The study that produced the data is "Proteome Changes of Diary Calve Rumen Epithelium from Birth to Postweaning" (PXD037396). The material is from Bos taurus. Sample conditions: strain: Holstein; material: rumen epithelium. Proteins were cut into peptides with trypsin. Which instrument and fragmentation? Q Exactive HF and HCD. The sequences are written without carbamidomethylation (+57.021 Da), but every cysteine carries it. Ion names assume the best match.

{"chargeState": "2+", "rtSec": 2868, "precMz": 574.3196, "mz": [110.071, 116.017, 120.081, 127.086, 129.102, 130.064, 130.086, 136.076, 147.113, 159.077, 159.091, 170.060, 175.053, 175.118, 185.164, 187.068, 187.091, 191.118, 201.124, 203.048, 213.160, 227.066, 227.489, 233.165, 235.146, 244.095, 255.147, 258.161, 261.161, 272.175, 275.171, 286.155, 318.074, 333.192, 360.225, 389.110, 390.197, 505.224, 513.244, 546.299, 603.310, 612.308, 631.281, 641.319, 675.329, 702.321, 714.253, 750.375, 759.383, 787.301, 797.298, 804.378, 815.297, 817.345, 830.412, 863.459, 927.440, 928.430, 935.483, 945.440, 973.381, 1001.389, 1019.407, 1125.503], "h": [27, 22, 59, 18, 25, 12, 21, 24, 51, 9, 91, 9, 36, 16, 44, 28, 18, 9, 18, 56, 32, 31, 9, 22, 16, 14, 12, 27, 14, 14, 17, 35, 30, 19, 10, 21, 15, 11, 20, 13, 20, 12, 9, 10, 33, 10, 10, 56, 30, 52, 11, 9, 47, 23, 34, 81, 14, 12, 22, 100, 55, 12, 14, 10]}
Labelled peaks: y1 +K at 147.113, y3 +AG at 275.171, y4 +N(deam) at 390.197, y5 +D at 505.224, y7 +GL at 675.329, y9 +FL at 935.483, b2 +LV at 213.160, b3 +F at 360.225, y1-H2O at 129.102, y1-NH3 at 130.086, a2 at 185.164, imm. F at 120.081
Likeliest peptide: LVFLGLDN(deam)AGK
Estimated probability: 99%
Formula: C53H86N12O16 | Calculated mass: 1146.6285 Da | Precursor error: -3.3 ppm | Share of listed intensity explained: 20% | Backbone bonds with an ion: 7 of 10